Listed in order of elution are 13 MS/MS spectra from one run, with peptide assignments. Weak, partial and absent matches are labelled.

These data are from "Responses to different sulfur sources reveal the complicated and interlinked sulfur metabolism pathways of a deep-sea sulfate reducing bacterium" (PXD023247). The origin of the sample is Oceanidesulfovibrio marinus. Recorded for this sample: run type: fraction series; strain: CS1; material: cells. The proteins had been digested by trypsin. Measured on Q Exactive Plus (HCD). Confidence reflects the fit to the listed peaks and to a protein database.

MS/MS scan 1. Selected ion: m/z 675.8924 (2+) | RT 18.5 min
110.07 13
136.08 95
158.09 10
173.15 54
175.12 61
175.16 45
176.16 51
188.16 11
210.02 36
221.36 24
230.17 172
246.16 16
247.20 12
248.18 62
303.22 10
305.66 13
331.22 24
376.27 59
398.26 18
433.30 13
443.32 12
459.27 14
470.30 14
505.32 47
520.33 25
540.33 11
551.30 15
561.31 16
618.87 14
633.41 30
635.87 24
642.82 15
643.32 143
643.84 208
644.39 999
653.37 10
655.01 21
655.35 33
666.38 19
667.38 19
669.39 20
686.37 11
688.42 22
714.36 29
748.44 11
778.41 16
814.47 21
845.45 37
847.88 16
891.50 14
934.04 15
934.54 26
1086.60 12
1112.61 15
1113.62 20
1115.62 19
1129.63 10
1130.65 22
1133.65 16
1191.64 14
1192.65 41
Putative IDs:
- [+229.1629]-TQLSADEK[+229.1629] via the M+1 peak (leaning, 70%)
Precursor neutral mass: 1349.770 Da (M+1 peak)
Peak assignments: 376.27 = y1 +K[+229.1629], 505.32 = y2 +E, 778.41 = y5 +SAD, 891.50 = y6 +L, 331.22 = b1 +[+229.1629]-T, 459.27 = b2 +Q, 845.45 = b6, 303.22 = a1, 666.38 = parent-H2O++, 230.17 = intact tag

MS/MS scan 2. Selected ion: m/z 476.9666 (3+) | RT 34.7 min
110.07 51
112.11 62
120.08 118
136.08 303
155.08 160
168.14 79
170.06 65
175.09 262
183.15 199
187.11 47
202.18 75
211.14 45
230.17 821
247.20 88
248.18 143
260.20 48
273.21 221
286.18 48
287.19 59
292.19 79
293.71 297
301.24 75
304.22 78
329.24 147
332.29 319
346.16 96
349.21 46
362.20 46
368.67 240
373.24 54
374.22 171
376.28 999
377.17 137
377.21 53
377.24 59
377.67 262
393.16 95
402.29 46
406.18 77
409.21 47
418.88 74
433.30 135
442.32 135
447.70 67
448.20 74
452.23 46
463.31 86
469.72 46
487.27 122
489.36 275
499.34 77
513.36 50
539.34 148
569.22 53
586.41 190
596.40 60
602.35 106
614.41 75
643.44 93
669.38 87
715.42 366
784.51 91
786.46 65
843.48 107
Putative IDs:
- [+229.1629]-VLGTDAGPIK[+229.1629] (confident, 99%)
Calculated mass: 1427.8754 Da
Precursor error: +1.8 ppm
From protein: Diaminopimelate epimerase (dapF, A0A6P1ZCQ3)
Precursor neutral mass: 1427.878 Da
Residues whose order the peaks leave open: T4-D5
Peak assignments: 376.28 = y1 +K[+229.1629], 489.36 = y2 +I, 586.41 = y3 +P, 293.71 = y3++, 643.44 = y4 +G, 329.24 = b1 +[+229.1629]-V, 442.32 = b2 +L, 499.34 = b3 +G, 715.42 = b5 +TD, 786.46 = b6 +A, 843.48 = b7 +G, 301.24 = a1, 230.17 = intact tag

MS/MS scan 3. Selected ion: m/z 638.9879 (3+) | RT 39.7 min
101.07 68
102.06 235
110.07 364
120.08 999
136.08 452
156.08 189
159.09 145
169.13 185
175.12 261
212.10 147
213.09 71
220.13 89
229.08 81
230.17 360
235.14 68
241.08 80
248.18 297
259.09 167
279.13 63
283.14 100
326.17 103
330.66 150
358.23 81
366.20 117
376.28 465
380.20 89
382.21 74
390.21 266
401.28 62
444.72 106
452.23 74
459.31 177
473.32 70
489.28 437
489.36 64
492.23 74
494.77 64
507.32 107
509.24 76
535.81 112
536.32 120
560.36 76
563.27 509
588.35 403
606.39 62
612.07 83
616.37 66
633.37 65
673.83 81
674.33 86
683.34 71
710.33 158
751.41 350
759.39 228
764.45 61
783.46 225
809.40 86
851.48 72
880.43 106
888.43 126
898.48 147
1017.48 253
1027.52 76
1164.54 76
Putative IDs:
- [+229.1629]-DM[+15.9949]APVEEFYVVSQR (confident, 99%)
Calculated mass: 1913.9396 Da
Precursor error: +1.2 ppm
From protein: DUF4198 domain-containing protein (DQK91_18590, A0A6P1ZCS2)
Precursor neutral mass: 1913.942 Da
Residues whose order the peaks leave open: D1-M2, P4-V5, S12-Q13
Peak assignments: 175.12 = y1 +R, 390.21 = y3 +SQ, 489.28 = y4 +V, 588.35 = y5 +V, 751.41 = y6 +Y, 898.48 = y7 +F, 1027.52 = y8 +E, 492.23 = b2 +[+229.1629]-DM[+15.9949], 563.27 = b3 +A, 759.39 = b5 +PV, 888.43 = b6 +E, 1017.48 = b7 +E, 1164.54 = b8 +F, 241.08 = EE-H2O internal, 259.09 = EE internal, 326.17 = PVE internal, 101.07 = imm Q, 102.06 = imm E, 120.08 = imm F, 136.08 = imm Y, 230.17 = intact tag

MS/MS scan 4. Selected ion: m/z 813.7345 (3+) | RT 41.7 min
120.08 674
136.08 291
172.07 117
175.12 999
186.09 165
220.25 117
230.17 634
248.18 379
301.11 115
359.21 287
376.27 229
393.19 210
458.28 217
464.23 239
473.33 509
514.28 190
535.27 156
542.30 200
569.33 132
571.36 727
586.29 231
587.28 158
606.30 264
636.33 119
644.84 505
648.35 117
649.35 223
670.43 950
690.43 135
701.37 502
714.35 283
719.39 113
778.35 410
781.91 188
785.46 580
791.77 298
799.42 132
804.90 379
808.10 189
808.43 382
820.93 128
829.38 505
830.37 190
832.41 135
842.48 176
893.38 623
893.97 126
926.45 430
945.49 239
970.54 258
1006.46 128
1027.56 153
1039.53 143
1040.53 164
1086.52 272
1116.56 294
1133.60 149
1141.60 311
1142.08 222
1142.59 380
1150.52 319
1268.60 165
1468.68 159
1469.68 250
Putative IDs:
- [+229.1629]-DLLVDGQGNFGSIDGDAAAAM[+15.9949]R via the M+1 peak (confident, 99%)
Calculated mass: 2437.1746 Da
From protein: DNA gyrase subunit A (gyrA, A0A6P1ZJT4)
Precursor neutral mass: 2438.182 Da (M+1 peak)
Residues whose order the peaks leave open: D1-L2, G11-S12, G15-D16, A20-M21
Peak assignments: 175.12 = y1 +R, 393.19 = y3 +AM[+15.9949], 464.23 = y4 +A, 535.27 = y5 +A, 606.30 = y6 +A, 778.35 = y8 +GD, 893.38 = y9 +D, 1006.46 = y10 +I, 1150.52 = y12 +GS, 458.28 = b2 +[+229.1629]-DL, 571.36 = b3 +L, 670.43 = b4 +V, 785.46 = b5 +D, 842.48 = b6 +G, 970.54 = b7 +Q, 1027.56 = b8 +G, 1141.60 = b9 +N, 542.30 = y6-CH4SO, 714.35 = y8-CH4SO, 829.38 = y9-CH4SO, 1086.52 = y12-CH4SO, 301.11 = DGQ internal, 120.08 = imm F, 230.17 = intact tag, 1142.59 = b9 13C

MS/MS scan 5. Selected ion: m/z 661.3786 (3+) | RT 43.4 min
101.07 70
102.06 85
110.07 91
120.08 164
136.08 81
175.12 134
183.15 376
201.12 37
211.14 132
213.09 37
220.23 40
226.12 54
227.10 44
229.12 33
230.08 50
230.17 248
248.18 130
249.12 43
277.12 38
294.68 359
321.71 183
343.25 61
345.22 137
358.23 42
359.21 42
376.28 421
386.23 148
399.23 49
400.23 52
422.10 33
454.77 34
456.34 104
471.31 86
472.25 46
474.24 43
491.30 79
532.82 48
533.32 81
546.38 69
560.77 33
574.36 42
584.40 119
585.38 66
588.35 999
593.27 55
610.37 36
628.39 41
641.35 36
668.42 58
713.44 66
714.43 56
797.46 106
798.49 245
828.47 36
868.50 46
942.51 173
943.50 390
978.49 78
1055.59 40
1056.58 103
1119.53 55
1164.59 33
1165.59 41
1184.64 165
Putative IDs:
- [+229.1629]-QLLEN[+0.9840]DIQPIPDK[+229.1629] (fairly confident, 95%)
Calculated mass: 1981.1138 Da
Precursor error: +0.1 ppm
From protein: ABC transporter ATP-binding protein (DQK91_11760, A0A6P1ZJG6)
Precursor neutral mass: 1981.114 Da
Residues whose order the peaks leave open: P9-I10
Peak assignments: 376.28 = y1 +K[+229.1629], 491.30 = y2 +D, 588.35 = y3 +P, 294.68 = y3++, 798.49 = y5 +PI, 358.23 = b1 +[+229.1629]-Q, 471.31 = b2 +L, 584.40 = b3 +L, 713.44 = b4 +E, 828.47 = b5 +N[+0.9840], 943.50 = b6 +D, 1056.58 = b7 +I, 1184.64 = b8 +Q, 454.77 = y6-H2O++, 183.15 = PI-CO internal, 201.12 = DI-CO internal, 211.14 = PI internal, 213.09 = PD internal, 226.12 = QP internal, 229.12 = DI internal, 101.07 = imm Q, 102.06 = imm E, 230.17 = intact tag

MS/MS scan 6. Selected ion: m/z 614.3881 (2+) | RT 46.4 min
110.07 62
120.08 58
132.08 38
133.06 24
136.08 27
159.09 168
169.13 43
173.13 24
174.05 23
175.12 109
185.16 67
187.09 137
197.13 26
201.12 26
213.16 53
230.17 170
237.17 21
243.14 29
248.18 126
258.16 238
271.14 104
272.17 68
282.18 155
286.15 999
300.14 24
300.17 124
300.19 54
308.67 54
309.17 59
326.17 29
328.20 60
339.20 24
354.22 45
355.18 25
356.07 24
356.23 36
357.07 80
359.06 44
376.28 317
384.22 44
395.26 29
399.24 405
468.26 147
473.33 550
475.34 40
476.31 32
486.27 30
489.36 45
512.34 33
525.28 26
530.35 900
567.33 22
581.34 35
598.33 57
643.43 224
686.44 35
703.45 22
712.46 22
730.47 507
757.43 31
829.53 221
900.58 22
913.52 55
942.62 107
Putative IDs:
- VWLVSLGPK[+229.1629] (confident, 99%)
Calculated mass: 1226.7590 Da
Precursor error: +2.2 ppm
From protein: Electron transfer flavoprotein subunit beta (DQK91_00990, A0A6P1ZL71)
Precursor neutral mass: 1226.762 Da
Residues whose order the peaks leave open: V1-W2
Peak assignments: 376.28 = y1 +K[+229.1629], 473.33 = y2 +P, 530.35 = y3 +G, 643.43 = y4 +L, 730.47 = y5 +S, 829.53 = y6 +V, 942.62 = y7 +L, 286.15 = b2 +VW, 399.24 = b3 +L, 512.34 = y3-H2O, 712.46 = y5-H2O, 567.33 = b5-H2O, 258.16 = a2, 173.13 = SL-CO internal, 185.16 = LV-CO internal, 201.12 = SL internal, 213.16 = LV internal, 272.17 = WL-CO internal, 282.18 = LVS-H2O internal, 300.17 = WL internal, 300.19 = LVS internal, 486.27 = WLVS internal, 159.09 = imm W, 230.17 = intact tag

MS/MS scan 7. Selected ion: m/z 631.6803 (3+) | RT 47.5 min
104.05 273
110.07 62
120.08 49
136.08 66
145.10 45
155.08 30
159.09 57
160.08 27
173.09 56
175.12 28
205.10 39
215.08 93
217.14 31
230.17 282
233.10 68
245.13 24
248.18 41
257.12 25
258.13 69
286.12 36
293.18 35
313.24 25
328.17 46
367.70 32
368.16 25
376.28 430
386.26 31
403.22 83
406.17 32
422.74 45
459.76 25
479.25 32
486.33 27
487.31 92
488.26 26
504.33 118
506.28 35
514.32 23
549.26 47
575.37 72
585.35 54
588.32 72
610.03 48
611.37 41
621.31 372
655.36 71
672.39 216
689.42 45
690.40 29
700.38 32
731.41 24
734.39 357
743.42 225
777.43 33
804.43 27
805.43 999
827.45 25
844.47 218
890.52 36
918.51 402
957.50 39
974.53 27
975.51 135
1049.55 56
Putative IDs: no confident match
Precursor neutral mass: 1892.019 Da

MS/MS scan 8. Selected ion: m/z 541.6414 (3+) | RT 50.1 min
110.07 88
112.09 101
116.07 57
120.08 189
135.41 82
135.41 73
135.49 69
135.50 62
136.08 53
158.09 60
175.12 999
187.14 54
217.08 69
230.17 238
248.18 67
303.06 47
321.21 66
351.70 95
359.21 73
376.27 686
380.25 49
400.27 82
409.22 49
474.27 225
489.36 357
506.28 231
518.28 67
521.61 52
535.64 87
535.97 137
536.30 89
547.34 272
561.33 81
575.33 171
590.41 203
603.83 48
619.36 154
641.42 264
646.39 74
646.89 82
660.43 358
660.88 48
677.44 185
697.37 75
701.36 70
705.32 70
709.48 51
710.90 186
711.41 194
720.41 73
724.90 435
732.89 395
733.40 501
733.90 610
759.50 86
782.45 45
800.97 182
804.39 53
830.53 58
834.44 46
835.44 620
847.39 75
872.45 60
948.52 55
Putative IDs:
- [+229.1629]-GLFLVAAPEGIER, carrying a sodium ion in place of a proton (+21.982 Da) at an undetermined site (fairly confident, 90%)
From protein: Uracil phosphoribosyltransferase (upp, A0A6P1ZEZ9)
Precursor neutral mass: 1621.902 Da
Peak assignments: 175.12 = y1 +R, 474.27 = y4 +GIE, 400.27 = b2 +[+229.1629]-GL, 547.34 = b3 +F, 660.43 = b4 +L, 759.50 = b5 +V, 830.53 = b6 +A, 158.09 = y1-NH3, 705.32 = y6-NH3, 847.39 = y8-NH3, 535.64 = parent-H2O+++, 535.97 = parent-NH3+++, 112.09 = imm R-NH3, 120.08 = imm F, 230.17 = intact tag

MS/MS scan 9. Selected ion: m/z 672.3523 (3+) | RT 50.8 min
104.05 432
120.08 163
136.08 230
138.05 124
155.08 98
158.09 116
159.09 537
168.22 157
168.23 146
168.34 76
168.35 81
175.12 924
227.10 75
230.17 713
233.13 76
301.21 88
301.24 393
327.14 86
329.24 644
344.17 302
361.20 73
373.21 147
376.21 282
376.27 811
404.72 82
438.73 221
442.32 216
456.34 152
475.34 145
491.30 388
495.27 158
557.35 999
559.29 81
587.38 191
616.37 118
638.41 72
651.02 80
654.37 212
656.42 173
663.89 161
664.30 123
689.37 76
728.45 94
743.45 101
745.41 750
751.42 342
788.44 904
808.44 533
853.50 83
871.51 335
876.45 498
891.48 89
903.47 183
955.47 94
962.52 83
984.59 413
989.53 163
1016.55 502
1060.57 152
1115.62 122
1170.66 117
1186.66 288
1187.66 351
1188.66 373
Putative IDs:
- [+229.1629]-APFAEMLAM[+15.9949]GPYDK[+229.1629] (confident, 99%)
Calculated mass: 2014.0310 Da
Precursor error: +2.0 ppm
From protein: OmpA-like domain-containing protein (DQK91_12675, A0A6P1ZG84)
Precursor neutral mass: 2014.035 Da
Residues whose order the peaks leave open: P2-A4
Peak assignments: 376.27 = y1 +K[+229.1629], 491.30 = y2 +D, 654.37 = y3 +Y, 751.42 = y4 +P, 376.21 = y4++, 808.44 = y5 +G, 404.72 = y5++, 955.47 = y6 +M[+15.9949], 301.21 = b1 +[+229.1629]-A, 616.37 = b4 +PFA, 745.41 = b5 +E, 876.45 = b6 +M, 989.53 = b7 +L, 1060.57 = b8 +A, 891.48 = y6-CH4SO, 962.52 = y7-CH4SO, 651.02 = parent-CH4SO+++, 104.05 = imm M, 120.08 = imm F, 136.08 = imm Y, 230.17 = intact tag

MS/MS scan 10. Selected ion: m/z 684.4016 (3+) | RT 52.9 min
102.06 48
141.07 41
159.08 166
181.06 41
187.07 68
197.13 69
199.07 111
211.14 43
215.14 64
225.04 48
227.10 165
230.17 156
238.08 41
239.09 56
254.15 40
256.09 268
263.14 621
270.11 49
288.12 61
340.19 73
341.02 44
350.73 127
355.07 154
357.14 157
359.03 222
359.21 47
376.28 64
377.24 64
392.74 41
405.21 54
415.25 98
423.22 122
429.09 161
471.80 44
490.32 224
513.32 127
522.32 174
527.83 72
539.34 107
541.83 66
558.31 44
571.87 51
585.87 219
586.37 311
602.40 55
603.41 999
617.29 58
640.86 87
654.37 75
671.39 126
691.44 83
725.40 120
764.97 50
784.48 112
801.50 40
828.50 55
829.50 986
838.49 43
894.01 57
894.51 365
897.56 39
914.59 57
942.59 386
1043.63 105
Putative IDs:
- [+229.1629]-AADAILLTNTLADYK[+229.1629] (fairly confident, 90%)
Calculated mass: 2050.1716 Da
Precursor error: +5.5 ppm
Precursor neutral mass: 2050.183 Da
Residues whose order the peaks leave open: A1-A4, T8-T10
Peak assignments: 376.28 = y1 +K[+229.1629], 539.34 = y2 +Y, 654.37 = y3 +D, 725.40 = y4 +A, 838.49 = y5 +L, 558.31 = b4, 671.39 = b5 +I, 784.48 = b6 +L, 897.56 = b7 +L, 230.17 = intact tag

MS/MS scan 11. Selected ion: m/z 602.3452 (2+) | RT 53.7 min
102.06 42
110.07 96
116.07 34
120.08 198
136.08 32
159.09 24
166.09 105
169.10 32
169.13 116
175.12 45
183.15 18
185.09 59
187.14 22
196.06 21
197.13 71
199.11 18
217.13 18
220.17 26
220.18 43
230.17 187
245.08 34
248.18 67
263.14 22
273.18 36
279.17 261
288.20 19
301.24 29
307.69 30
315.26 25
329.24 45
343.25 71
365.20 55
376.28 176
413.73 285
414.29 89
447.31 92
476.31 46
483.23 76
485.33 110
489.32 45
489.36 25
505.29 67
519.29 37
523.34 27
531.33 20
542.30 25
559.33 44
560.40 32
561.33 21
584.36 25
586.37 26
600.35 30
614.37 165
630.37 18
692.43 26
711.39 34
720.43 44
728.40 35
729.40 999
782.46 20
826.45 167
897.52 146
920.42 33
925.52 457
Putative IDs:
- [+229.1629]-LAAEDPVIF (confident, 99%)
Calculated mass: 1202.6750 Da
Precursor error: +0.7 ppm
Precursor neutral mass: 1202.676 Da
Residues whose order the peaks leave open: none
Peak assignments: 166.09 = y1 +F, 279.17 = y2 +I, 343.25 = b1 +[+229.1629]-L, 414.29 = b2 +A, 485.33 = b3 +A, 614.37 = b4 +E, 729.40 = b5 +D, 826.45 = b6 +P, 925.52 = b7 +V, 711.39 = b5-H2O, 315.26 = a1, 586.37 = a4, 897.52 = a7, 169.13 = PV-CO internal, 197.13 = PV internal, 245.08 = ED internal, 102.06 = imm E, 120.08 = imm F, 230.17 = intact tag

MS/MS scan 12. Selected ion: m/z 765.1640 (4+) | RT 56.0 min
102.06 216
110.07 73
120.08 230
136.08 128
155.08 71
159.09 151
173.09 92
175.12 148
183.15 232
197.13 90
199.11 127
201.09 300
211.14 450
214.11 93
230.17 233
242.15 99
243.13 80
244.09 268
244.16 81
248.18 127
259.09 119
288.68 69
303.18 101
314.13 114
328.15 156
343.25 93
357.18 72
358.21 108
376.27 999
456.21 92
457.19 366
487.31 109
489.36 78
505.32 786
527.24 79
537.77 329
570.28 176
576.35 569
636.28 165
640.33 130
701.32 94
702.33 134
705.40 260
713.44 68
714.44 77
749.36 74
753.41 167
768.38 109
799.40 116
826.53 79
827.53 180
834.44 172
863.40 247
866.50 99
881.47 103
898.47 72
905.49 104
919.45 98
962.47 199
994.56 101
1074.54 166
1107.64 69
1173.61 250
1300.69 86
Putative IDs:
- AGLPTDAAALLLIEVDGHPAQVAEEAEK[+229.1629] (fairly confident, 90%)
Calculated mass: 3056.6233 Da
Precursor error: +1.2 ppm
From protein: FAD-binding protein (DQK91_10490, A0A6P1ZFW2)
Precursor neutral mass: 3056.627 Da
Residues whose order the peaks leave open: A1-L3, P4-A9, E14-H18, P19-A23
Peak assignments: 376.27 = y1 +K[+229.1629], 505.32 = y2 +E, 576.35 = y3 +A, 288.68 = y3++, 705.40 = y4 +E, 834.44 = y5 +E, 1300.69 = y10, 919.45 = y15++, 242.15 = b3 +AGL, 768.38 = b9, 881.47 = b10 +L, 994.56 = b11 +L, 1107.64 = b12 +L, 487.31 = y2-H2O, 244.16 = y2-H2O++, 314.13 = PTD internal, 456.21 = PTDAA internal, 527.24 = PTDAAA internal, 102.06 = imm E, 110.07 = imm H, 230.17 = intact tag

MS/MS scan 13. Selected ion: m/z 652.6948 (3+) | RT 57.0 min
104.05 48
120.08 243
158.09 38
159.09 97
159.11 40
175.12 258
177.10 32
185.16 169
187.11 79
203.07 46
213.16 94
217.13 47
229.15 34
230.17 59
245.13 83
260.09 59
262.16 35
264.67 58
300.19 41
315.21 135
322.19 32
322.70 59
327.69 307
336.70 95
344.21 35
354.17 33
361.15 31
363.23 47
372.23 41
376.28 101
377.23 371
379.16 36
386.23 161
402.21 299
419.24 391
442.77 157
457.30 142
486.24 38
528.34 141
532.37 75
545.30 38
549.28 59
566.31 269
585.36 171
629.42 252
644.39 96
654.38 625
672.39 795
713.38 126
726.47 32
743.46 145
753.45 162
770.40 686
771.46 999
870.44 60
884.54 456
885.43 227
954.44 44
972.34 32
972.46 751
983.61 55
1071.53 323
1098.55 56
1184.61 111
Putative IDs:
- [+229.1629]-GGLAGSVLVSDGFFPFR via the M+1 peak (confident, 99%)
Calculated mass: 1954.0515 Da
From protein: IMP cyclohydrolase (DQK91_04830, A0A6P1ZNU9)
Precursor neutral mass: 1955.063 Da (M+1 peak)
Residues whose order the peaks leave open: G1-G2
Peak assignments: 175.12 = y1 +R, 322.19 = y2 +F, 419.24 = y3 +P, 566.31 = y4 +F, 713.38 = y5 +F, 770.40 = y6 +G, 885.43 = y7 +D, 972.46 = y8 +S, 1071.53 = y9 +V, 1184.61 = y10 +L, 344.21 = b2 +[+229.1629]-GG, 457.30 = b3 +L, 528.34 = b4 +A, 585.36 = b5 +G, 672.39 = b6 +S, 771.46 = b7 +V, 884.54 = b8 +L, 983.61 = b9 +V, 158.09 = y1-NH3, 402.21 = y3-NH3, 549.28 = y4-NH3, 954.44 = y8-H2O, 654.38 = b6-H2O, 753.45 = b7-H2O, 644.39 = a6, 743.46 = a7, 159.11 = SV-CO internal, 185.16 = VL-CO internal, 187.11 = SV internal, 203.07 = SD internal, 213.16 = VL internal, 217.13 = FP-CO internal, 245.13 = FP internal, 260.09 = SDG internal, 300.19 = SVL internal, 120.08 = imm F, 230.17 = intact tag